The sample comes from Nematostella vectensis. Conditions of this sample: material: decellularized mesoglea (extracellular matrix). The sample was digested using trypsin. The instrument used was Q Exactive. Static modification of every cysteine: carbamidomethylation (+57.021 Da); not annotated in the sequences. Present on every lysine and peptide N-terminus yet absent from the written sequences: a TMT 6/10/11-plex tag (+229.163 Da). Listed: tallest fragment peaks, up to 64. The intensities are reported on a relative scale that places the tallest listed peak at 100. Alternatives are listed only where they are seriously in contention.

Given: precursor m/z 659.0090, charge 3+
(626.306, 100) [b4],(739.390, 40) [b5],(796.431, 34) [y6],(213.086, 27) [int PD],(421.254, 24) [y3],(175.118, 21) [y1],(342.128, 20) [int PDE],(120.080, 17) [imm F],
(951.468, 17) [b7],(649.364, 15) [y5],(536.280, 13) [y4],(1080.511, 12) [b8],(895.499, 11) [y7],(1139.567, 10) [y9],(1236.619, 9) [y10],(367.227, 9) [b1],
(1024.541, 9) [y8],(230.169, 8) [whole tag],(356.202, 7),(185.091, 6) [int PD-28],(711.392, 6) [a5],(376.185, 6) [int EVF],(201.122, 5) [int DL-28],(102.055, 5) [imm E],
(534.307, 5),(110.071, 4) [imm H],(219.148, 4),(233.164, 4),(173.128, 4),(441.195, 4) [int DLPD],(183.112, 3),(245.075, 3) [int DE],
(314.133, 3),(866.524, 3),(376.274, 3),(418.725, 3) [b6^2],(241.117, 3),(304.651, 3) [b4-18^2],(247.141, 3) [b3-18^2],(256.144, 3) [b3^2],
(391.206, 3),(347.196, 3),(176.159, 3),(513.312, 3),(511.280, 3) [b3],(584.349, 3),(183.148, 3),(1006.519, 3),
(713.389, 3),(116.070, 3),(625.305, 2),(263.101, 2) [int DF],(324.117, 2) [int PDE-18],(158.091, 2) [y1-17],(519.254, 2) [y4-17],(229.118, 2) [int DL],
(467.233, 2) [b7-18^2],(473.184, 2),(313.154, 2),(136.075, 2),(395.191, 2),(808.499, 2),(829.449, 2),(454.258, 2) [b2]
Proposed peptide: HSGDLPDEVFLDFVR, probability 99%
Mods: only the fixed ones
Monoisotopic mass: 1974.0050 Da
Matched intensity: 86%
Bonds covered: 13 of 14
Source protein: Farnesyl pyrophosphate synthase (NEMVEDRAFT_v1g185913, A7S5I7)